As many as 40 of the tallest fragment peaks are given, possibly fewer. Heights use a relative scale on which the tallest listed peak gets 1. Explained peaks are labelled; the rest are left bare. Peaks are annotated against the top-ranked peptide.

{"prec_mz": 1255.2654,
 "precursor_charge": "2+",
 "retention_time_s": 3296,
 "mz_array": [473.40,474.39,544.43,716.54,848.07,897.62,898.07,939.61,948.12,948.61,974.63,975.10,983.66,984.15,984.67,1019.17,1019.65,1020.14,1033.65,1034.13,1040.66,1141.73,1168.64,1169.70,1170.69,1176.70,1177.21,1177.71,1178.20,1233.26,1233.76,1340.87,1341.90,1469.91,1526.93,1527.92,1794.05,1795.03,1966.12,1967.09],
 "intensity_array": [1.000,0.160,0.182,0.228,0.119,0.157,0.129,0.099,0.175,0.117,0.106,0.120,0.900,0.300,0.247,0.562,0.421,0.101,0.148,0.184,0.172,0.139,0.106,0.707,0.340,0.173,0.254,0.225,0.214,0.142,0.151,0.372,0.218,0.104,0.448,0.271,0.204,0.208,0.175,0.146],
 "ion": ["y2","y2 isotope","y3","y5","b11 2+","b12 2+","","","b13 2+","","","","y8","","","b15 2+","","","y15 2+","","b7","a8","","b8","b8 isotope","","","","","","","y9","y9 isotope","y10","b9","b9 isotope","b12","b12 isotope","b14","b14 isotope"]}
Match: (+229.16)-TIPITREEK(+229.16)PAVTAAPK(+229.16) (99%)
Mods: a TMT 6/10/11-plex tag on the N-terminus, a TMT 6/10/11-plex tag on K9 and a TMT 6/10/11-plex tag on K17
Chemical formula: C105[13C]12H200N25[15N]3O31
Theoretical neutral mass: 2508.5248 Da
Precursor mass error: -3.4 ppm
Intensity explained: 70%
Cleavages seen: 9 of 16
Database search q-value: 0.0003

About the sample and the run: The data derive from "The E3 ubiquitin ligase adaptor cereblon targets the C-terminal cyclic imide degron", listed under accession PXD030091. Species listed for the study: Homo sapiens and Bos taurus. The sample: material: eye lens; extract: tryptic peptides, high-pH reversed-phase fraction; fraction: 4. Protease: trypsin. The peptide ions were fragmented by CID; the mass spectrometer was Orbitrap Fusion Lumos. Fragment m/z values are accurate only to about 0.5.